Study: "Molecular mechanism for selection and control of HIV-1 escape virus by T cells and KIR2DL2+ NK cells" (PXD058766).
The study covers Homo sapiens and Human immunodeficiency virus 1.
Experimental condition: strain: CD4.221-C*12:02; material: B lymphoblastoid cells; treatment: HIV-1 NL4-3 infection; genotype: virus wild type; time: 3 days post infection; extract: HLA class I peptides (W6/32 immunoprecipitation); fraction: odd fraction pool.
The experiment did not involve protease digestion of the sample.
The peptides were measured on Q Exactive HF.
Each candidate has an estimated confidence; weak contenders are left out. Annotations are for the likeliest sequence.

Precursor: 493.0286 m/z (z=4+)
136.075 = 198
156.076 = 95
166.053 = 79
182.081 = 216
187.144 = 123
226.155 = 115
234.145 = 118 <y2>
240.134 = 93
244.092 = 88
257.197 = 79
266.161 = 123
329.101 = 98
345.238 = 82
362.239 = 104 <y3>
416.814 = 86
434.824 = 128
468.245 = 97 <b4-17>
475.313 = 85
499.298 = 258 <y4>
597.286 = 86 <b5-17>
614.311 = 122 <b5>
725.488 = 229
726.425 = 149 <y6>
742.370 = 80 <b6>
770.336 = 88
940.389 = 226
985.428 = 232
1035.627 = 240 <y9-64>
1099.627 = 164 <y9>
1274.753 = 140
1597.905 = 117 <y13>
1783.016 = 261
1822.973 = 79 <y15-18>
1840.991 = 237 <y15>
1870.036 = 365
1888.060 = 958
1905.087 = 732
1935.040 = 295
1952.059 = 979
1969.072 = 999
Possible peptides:
1) KNELEQKM(ox)LLNLHKKS (0.99)
Modifications: oxidation on M8; Mass error: +1.4 ppm; Share of listed intensity explained: 20%; Backbone bonds with an ion: 9 of 15; Taxon: Homo sapiens